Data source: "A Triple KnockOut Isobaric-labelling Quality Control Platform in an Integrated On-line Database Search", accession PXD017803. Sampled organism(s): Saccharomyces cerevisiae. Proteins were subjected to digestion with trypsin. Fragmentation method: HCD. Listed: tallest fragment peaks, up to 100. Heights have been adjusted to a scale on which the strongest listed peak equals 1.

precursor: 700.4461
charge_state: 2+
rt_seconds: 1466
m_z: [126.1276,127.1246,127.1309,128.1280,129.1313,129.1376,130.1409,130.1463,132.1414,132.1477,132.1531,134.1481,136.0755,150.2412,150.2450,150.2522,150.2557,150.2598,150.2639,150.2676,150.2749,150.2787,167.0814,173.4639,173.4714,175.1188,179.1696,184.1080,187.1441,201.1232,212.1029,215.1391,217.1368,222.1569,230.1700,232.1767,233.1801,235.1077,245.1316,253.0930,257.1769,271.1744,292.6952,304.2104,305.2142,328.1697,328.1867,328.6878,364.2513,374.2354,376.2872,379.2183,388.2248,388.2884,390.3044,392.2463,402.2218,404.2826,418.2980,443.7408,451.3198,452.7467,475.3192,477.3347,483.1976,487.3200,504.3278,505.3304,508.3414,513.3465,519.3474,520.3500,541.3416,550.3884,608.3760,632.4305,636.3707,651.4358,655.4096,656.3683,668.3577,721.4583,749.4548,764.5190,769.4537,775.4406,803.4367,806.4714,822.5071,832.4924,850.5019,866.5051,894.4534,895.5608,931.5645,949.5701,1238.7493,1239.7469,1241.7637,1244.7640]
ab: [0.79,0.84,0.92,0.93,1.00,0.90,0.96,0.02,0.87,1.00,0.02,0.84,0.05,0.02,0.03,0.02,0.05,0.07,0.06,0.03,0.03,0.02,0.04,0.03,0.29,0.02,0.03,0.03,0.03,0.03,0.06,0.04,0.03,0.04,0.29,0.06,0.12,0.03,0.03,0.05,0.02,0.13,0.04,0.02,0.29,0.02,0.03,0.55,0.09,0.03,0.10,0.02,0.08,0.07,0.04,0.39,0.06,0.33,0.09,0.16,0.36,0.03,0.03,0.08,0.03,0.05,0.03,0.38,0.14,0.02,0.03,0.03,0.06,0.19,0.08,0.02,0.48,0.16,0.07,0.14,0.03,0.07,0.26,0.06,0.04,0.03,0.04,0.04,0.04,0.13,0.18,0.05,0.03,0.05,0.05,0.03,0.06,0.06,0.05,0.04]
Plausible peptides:
- (+304.21)-SLMLTVK(+304.21) (0.99)
Modified residues: an iTRAQ 8-plex tag on the N-terminus and an iTRAQ 8-plex tag on K7
Theoretical neutral mass: 1398.8730 Da
Mass error: +3.3 ppm
Intensity explained: 20%
Backbone bonds with an ion: 6 of 6
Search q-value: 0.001
Protein match: Oxysterol-binding protein homolog 4 (KES1, P35844)
Precursor neutral mass: 1398.878 Da
Labelled peaks: 305.2142: whole tag | 364.2513: a1 | 392.2463: b1 | 451.3198: y1 | 477.3347: a2 | 487.3200: b2-18 | 505.3304: b2 | 550.3884: y2 | 608.3760: a3 | 636.3707: b3 | 651.4358: y3 | 721.4583: a4 | 749.4548: b4 | 764.5190: y4 | 822.5071: a5 | 832.4924: b5-18 | 850.5019: b5 | 895.5608: y5 | 931.5645: b6-18 | 949.5701: b6